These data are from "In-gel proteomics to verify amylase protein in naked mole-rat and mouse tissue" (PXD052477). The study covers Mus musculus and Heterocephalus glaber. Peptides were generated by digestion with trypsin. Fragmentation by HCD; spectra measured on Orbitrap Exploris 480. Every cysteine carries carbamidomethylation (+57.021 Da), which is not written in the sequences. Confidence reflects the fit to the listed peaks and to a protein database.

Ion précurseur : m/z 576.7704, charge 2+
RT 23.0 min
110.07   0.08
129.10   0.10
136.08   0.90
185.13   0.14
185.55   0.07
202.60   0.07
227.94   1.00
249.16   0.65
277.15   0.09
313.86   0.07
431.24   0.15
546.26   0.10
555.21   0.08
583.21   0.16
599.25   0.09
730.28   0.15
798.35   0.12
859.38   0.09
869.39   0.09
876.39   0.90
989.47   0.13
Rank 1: YLGGTDDHFK
Reliability: 90%
Modified residues: none | Precursor mass error: +1.3 ppm | Matched intensity: 59% | Bond coverage: 4 of 9 | Neutral mass: 1151.526 Da
Marked peaks: 110.07 imm. H | 129.10 y1-H2O | 136.08 imm. Y | 249.16 a2 | 277.15 b2 | 431.24 y3 | 546.26 y4 | 876.39 y8 | 989.47 y9